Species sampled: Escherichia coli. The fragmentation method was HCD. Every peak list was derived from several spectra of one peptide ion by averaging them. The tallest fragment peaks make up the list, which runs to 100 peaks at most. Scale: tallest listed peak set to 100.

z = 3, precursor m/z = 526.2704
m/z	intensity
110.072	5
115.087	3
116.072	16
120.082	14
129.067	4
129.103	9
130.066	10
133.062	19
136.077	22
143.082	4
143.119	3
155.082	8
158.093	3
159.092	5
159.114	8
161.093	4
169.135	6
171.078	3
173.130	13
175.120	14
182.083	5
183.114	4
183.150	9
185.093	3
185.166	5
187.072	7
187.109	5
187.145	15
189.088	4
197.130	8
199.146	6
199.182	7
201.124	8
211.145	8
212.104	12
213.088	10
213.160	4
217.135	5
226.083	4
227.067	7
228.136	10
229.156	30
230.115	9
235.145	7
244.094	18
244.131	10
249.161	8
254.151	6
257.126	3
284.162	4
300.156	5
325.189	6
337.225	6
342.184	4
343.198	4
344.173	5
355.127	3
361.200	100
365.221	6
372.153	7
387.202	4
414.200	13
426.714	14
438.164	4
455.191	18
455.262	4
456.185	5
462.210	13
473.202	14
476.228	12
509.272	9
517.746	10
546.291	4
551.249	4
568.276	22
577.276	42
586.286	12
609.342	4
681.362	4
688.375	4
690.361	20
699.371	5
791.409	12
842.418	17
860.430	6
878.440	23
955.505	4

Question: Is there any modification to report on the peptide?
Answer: No, none.

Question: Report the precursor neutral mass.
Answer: Result 1575.789 Da; calc: (m/z − 1.00728) × 3.

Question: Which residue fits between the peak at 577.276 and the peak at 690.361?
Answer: The residue mass of leucine or isoleucine (L/I) is 113.084, which matches the gap of 113.085.

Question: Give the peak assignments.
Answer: 175.120 (y1); 361.200 (y2); 476.228 (y3); 577.276 (y4); 690.361 (y5); 791.409 (y6); 878.440 (y7); 244.094 (b2); 372.153 (b3); 473.202 (b4); 586.286 (b5); 699.371 (b6); 158.093 (y1-NH3); 344.173 (y2-NH3); 387.202 (y6-H2O 2+); 860.430 (y7-H2O); 226.083 (b2-H2O); 227.067 (b2-NH3); 355.127 (b3-NH3); 455.191 (b4-H2O); 568.276 (b5-H2O); 681.362 (b6-H2O); 161.093 (int(ST-CO)); 171.078 (int(ST-H2O)); 173.130 (int(IS-CO)); 183.114 (int(IS-H2O)); 189.088 (int(ST)); 201.124 (int(IS)); 212.104 (int(QT-H2O)); 230.115 (int(QT)); 257.126 (int(QQ)); 325.189 (int(QTL-H2O)); 343.198 (int(QTL)); 159.092 (immonium W)

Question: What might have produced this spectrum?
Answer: DQQTLISTLTDWR [99%]

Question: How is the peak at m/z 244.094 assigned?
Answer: The ion observed at m/z 244.094 is b2. It represents the first 2 residues (DQ), charge 1+.

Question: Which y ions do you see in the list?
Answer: y1, y2, y3, y4, y5, y6 and y7.

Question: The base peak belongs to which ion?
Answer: m/z 361.200, ion y2, the last 2 residues (WR), charge 1+.

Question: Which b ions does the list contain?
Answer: b2, b3, b4, b5 and b6.